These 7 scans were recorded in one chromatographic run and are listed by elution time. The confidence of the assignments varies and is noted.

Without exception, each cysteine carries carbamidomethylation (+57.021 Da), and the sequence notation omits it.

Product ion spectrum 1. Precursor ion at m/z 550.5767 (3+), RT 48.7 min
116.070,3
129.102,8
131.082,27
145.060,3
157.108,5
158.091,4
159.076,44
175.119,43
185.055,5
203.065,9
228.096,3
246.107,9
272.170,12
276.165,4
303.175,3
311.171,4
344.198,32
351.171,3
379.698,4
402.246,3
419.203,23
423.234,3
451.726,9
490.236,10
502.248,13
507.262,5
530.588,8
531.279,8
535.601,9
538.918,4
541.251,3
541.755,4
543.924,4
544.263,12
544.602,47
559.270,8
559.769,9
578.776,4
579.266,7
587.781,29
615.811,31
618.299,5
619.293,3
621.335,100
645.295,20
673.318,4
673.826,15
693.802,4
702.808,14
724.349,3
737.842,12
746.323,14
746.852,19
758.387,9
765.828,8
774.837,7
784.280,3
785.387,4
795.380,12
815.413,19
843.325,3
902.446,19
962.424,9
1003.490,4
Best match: TGSDDGNTSGHPTFTR
How sure: almost certain
Calculated monoisotopic mass: 1648.7077 Da
Matched intensity: 59%
What each peak is:
621.34 → y5+
159.08 → b2+
175.12 → y1+
587.78 → y11++
131.08 → a2+
645.30 → y12++
902.45 → y8+
815.41 → y7+
702.81 → y13++
746.32 → y14++
502.25 → y9++
246.11 → b3+
203.07 → internal-SD
451.73 → y8++
758.39 → y6+
559.77 → y10++ M+1
559.27 → y10++
765.83 → y15-H2O++
579.27 → y11-NH3++
774.84 → y15++
157.11 → y1-H2O+
185.06 → internal-SD-H2O
1003.49 → y9+
311.17 → y5++
578.78 → y11-H2O++
276.17 → y2+
158.09 → y1-NH3+
693.80 → y13-H2O++
379.70 → y6++
423.23 → y3+
228.10 → b3-H2O+
145.06 → internal-GS
Apparently also in the isolation window: RFDAQTGADREVQR/3 at m/z 550.28, with y2+ 303.18, y3+ 402.25, b3+ 419.20, b4+ 490.24, b5+ 618.30, b9+ 962.42

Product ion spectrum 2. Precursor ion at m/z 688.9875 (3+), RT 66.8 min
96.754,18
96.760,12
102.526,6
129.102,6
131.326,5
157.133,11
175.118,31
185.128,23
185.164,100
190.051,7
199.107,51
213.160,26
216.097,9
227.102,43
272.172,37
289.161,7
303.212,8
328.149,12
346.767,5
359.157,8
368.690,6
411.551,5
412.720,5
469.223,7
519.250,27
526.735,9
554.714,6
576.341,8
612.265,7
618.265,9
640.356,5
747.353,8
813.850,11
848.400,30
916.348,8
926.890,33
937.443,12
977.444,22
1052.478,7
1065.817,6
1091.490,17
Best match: VIPETGEASEDSNCSSVKR
How sure: highly likely
Calculated monoisotopic mass: 2063.9430 Da
Matched intensity: 41%
What each peak is:
185.16 → a2+
926.89 → y17++
175.12 → y1+
213.16 → b2+
328.15 → internal-PET
937.44 → y8+
813.85 → y15++
618.27 → y17+++
526.74 → y9++
576.34 → y5+
303.21 → y2+
469.22 → y8++
1052.48 → y9+
368.69 → y6++
Apparently also in the isolation window: LATNETEVTENR/2 at m/z 688.84, with b2+ 185.13, y2+ 289.16, y4+ 519.25, y6+ 747.35, y7+ 848.40, y8+ 977.44, y9+ 1091.49

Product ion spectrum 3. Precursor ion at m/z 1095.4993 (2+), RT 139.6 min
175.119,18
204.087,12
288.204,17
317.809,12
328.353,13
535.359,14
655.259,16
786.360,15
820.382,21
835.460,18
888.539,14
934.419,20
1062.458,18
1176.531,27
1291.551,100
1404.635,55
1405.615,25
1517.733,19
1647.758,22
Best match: VGSDGQELIDNQNSNSDEIR
How sure: highly likely
Calculated monoisotopic mass: 2188.9832 Da
Matched intensity: 68%
What each peak is:
1291.55 → y11+
1404.64 → y12+
1176.53 → y10+
820.38 → y7+
934.42 → y8+
1517.73 → y13+
175.12 → y1+
288.20 → y2+
655.26 → b7-H2O+
786.36 → b8+

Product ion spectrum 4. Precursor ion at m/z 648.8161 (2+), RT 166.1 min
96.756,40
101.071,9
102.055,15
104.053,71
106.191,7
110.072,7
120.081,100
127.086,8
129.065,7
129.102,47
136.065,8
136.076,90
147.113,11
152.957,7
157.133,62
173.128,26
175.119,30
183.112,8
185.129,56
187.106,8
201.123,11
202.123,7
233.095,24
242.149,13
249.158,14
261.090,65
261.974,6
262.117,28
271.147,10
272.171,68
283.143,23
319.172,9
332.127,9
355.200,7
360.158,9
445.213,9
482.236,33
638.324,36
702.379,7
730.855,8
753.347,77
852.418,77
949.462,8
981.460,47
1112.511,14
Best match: LAMEVDGVYGSR
How sure: almost certain
Calculated monoisotopic mass: 1295.6180 Da
Matched intensity: 59%
What each peak is:
136.08 → Y immonium
852.42 → y8+
753.35 → y7+
104.05 → M immonium
261.09 → internal-ME
157.13 → a2+
185.13 → b2+
981.46 → y9+
638.32 → y6+
482.24 → y4+
175.12 → y1+
233.10 → internal-ME-CO
102.06 → E immonium
1112.51 → y10+
319.17 → y3+
445.21 → b4+
332.13 → internal-AME
360.16 → internal-MEV

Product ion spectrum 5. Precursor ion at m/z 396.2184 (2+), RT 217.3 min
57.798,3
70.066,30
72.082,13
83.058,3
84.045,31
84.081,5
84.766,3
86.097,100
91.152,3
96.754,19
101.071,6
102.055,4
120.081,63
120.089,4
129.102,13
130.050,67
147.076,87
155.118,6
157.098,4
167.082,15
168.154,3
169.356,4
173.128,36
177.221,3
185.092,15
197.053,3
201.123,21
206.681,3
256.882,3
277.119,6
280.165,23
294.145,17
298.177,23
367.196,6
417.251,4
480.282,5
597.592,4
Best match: LSPSLFQ
How sure: highly likely
Calculated monoisotopic mass: 790.4225 Da
Matched intensity: 85%
What each peak is:
86.10 → L/I immonium
147.08 → y1+
130.05 → y1-NH3+
120.08 → F immonium
173.13 → a2+
84.05 → Q-NH3 immonium
70.07 → P immonium
298.18 → b3+
280.17 → b3-H2O+
201.12 → b2+
294.15 → y2+
185.09 → internal-SP
167.08 → internal-SP-H2O
277.12 → y2-NH3+
367.20 → b4-H2O+
101.07 → Q immonium
480.28 → b5-H2O+
157.10 → internal-SP-CO

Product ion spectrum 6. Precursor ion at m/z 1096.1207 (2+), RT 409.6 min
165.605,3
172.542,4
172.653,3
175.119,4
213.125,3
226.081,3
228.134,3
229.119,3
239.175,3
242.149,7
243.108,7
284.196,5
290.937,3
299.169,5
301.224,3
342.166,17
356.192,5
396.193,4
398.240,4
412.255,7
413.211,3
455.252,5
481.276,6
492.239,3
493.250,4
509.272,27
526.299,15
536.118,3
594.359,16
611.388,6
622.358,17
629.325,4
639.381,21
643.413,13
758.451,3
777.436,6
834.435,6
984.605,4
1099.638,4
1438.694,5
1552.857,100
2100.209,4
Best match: LGLQNIPENLDLLDLELLR
How sure: almost certain
Calculated monoisotopic mass: 2190.2260 Da
Matched intensity: 69%
What each peak is:
1552.86 → y13+
509.27 → b5-NH3+
639.38 → b6+
622.36 → b6-NH3+
526.30 → b5+
643.41 → y5+
243.11 → internal-QN
242.15 → internal-LQ
412.26 → b4+
611.39 → a6+
284.20 → b3+
356.19 → internal-LQN
299.17 → internal-GLQ
1099.64 → y9+
984.61 → y8+
175.12 → y1+
228.13 → internal-NI
413.21 → internal-GLQN
229.12 → internal-LD

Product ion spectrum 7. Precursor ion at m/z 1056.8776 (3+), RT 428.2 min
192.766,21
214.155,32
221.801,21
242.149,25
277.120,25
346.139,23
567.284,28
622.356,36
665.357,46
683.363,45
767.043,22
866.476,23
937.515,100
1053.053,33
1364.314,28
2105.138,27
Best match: INPTGTVPALVDDEFSLFESVAMIQYLAK
How sure: about even
What each peak is:
937.52 → y8+
665.36 → b7-H2O+
683.36 → b7+
622.36 → y5+
214.16 → internal-IQ-CO
567.28 → b6-NH3+
242.15 → internal-IQ
277.12 → internal-EF
866.48 → y7+

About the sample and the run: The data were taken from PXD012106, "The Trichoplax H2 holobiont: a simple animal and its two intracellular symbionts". The specimen is from Trichoplax sp. H2. Conditions of this sample: material: whole animals. Enzyme: trypsin. Spectra from Q Exactive, fragmentation method HCD.